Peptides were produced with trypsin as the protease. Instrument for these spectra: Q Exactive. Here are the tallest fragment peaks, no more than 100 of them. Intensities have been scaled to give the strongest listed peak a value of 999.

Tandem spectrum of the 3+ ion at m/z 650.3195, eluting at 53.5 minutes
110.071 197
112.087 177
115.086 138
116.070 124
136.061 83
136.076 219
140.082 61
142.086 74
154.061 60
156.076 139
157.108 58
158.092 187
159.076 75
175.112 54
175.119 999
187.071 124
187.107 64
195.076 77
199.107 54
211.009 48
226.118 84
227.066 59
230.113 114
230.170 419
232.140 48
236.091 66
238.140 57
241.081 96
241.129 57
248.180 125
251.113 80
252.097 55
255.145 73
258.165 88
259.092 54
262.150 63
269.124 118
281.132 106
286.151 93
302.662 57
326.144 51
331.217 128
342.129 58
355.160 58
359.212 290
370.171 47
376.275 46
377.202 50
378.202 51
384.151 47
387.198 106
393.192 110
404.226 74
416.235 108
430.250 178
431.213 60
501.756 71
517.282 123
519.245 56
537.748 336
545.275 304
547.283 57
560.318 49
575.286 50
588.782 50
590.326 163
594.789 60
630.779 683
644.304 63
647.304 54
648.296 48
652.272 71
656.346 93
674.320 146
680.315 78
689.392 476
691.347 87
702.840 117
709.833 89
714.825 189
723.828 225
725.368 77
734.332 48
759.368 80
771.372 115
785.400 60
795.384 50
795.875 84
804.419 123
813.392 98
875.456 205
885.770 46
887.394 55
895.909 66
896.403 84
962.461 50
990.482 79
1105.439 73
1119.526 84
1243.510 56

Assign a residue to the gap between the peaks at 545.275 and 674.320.
With a residue mass of 129.043, glutamate (E) matches the gap of 129.045.

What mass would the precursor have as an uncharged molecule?
By the relation M = (m/z − 1.00728) × 3, M is 1947.937 Da.

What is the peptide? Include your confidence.
(tmt)-EGEEREDADVSVTQR
Probability correct: 99%

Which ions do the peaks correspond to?
112.087 R-NH3 immonium, 157.108 y1-H2O, 158.092 y1-NH3, 159.076 int(GE-CO), 175.119 y1, 187.071 int(GE), 187.107 int(VS), 230.113 int(TQ), 230.170 tag ion, 241.081 int(EE-H2O), 259.092 int(EE), 286.151 y2-NH3, 331.217 a1, 359.212 b1, 387.198 y3-NH3, 404.226 y3, 416.235 b2, 517.282 a3, 537.748 b7 2+, 545.275 b3, 590.326 y5, 630.779 b9 2+, 674.320 b4, 680.315 b10 2+, 689.392 y6, 702.840 y12 2+, 714.825 b11-H2O 2+, 723.828 b11 2+, 795.875 y14 2+, 804.419 y7, 813.392 b5-NH3, 875.456 y8, 990.482 y9, 1119.526 y10

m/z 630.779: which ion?
Peak at m/z 630.779, assigned b9 2+: the first 9 residues (EGEEREDAD), charge 2+.

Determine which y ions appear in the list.
y1, y3, y5, y6, y7, y8, y9, y10, y12 and y14.

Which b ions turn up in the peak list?
b1, b2, b3, b4, b7, b9, b10 and b11.

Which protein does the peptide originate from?
Fanconi anemia group I protein (FANCI, Q9NVI1), residues 940 to 954.